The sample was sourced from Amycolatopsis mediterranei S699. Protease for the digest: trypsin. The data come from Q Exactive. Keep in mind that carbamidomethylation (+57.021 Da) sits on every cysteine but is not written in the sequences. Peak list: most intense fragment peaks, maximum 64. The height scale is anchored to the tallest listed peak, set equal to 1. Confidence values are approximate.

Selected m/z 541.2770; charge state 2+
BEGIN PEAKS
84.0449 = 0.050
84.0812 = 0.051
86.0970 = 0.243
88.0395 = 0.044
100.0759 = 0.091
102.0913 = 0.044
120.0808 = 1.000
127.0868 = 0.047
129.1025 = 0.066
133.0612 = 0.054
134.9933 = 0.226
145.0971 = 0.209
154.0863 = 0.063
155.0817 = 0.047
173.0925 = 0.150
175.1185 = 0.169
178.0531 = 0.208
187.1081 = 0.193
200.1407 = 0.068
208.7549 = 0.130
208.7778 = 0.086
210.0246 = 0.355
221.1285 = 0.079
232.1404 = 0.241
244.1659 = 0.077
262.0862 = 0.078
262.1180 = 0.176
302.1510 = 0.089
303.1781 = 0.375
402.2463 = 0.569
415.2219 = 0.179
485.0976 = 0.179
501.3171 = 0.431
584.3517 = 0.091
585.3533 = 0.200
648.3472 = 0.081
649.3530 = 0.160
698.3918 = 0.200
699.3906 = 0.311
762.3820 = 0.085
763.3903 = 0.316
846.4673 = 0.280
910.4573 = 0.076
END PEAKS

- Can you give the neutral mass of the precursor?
  1080.539 Da; that is (m/z − 1.00728) times 2.

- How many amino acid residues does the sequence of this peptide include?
  Length: 10 residues.

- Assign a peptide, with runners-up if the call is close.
  ATFNM[+15.9949]VVAGR
Certainty: almost certain
Other possibilities: none

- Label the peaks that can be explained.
  imm. F 120.0808, y4 402.2463, y5 501.3171, y3 303.1781, y2 232.1404, a2 145.0971, y7-CH4SO 698.3918, int. FN 262.1180, y1 175.1185, b2 173.0925, y6-CH4SO 584.3517, b3-H2O 302.1510, y7 762.3820, y6 648.3472, int. NM[+15.9949] 262.0862, b2-H2O 155.0817

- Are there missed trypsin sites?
  No, none.

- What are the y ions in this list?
  y1, y2, y3, y4, y5, y6 and y7.

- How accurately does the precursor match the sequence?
  Calculated m/z: 541.2766; error: +0.8 ppm.